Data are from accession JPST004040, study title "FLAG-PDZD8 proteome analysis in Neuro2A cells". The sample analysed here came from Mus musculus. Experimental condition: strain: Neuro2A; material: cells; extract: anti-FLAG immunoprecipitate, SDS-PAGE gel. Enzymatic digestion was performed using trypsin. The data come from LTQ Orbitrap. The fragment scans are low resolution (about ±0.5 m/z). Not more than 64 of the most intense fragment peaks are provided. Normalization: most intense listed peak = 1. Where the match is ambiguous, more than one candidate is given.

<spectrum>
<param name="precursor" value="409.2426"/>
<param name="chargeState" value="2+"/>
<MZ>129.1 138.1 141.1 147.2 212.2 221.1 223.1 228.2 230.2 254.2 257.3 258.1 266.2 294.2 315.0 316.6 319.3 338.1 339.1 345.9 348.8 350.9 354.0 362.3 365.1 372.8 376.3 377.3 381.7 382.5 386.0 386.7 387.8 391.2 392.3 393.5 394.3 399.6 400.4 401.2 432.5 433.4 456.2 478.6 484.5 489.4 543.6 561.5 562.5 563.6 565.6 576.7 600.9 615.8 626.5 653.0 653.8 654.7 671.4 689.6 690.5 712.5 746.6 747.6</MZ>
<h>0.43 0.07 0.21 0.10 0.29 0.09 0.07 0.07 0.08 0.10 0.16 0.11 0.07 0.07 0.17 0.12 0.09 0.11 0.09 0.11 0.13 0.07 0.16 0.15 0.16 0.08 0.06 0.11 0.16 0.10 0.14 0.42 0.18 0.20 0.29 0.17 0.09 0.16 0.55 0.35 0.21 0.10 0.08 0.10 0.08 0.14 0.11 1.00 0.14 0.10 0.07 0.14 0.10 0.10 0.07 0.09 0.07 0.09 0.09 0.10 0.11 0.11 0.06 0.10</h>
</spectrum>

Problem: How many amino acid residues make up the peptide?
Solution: Length: 7 residues.

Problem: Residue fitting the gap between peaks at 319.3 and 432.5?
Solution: Measured gap 113.2 versus residue mass 113.1: a match to leucine or isoleucine (L/I).

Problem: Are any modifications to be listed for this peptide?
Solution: Yes, record carbamidomethylation on the N-terminus.

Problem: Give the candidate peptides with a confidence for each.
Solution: (+57.02)-AKELATK (0.85); or none of these (0.15)

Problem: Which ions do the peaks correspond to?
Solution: 147.2 -> y1, 319.3 -> y3, 432.5 -> y4, 561.5 -> y5, 689.6 -> y6, 129.1 -> b1, 257.3 -> b2, 671.4 -> b6, 400.4 -> precursor-H2O^2, 562.5 -> y5 isotope

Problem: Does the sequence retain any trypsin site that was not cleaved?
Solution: Total missed: 1 (after K2).

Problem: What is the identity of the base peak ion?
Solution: Ion: y5. m/z: 561.5. Corresponds to the last 5 residues (ELATK), charge 1+.

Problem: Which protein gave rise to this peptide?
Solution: Large ribosomal subunit protein eL8 (Rpl7a, P12970), residues 258 to 264.

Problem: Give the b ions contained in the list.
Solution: b1, b2 and b6.